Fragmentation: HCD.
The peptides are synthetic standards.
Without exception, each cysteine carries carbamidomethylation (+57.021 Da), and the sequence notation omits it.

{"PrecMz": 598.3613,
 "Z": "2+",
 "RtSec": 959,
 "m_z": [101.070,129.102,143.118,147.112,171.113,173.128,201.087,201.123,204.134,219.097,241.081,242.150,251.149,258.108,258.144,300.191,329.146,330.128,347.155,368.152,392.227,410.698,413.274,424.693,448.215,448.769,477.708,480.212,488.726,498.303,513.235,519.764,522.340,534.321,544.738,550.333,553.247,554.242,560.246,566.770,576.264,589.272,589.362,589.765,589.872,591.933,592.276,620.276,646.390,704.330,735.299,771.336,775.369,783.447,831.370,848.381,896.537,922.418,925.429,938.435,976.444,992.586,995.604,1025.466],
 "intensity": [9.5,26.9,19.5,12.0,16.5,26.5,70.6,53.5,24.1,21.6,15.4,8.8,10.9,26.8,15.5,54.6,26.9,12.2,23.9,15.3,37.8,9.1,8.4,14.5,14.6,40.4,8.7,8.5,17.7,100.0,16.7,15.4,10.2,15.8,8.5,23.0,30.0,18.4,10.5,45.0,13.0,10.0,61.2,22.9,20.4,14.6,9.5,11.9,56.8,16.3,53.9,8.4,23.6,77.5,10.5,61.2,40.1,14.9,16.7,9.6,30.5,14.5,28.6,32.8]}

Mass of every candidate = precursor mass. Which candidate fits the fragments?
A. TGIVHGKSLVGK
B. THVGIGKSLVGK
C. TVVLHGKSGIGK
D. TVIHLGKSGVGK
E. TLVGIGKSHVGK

Candidate C, TVVLHGKSGIGK.

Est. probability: 0.99
What each peak is: 129.102 [y1-H2O]; 143.118 [internal GI-CO]; 147.112 [y1]; 171.113 [internal GI]; 173.128 [a2]; 201.123 [b2]; 204.134 [y2]; 251.149 [internal LH]; 258.144 [internal SGI]; 300.191 [b3]; 392.227 [y8++]; 413.274 [b4]; 448.769 [y9++]; 498.303 [y10++]; 522.340 [a5]; 550.333 [b5]; 589.362 [y6]; 646.390 [y7]; 783.447 [y8]; 896.537 [y9]; 992.586 [b10]; 995.604 [y10]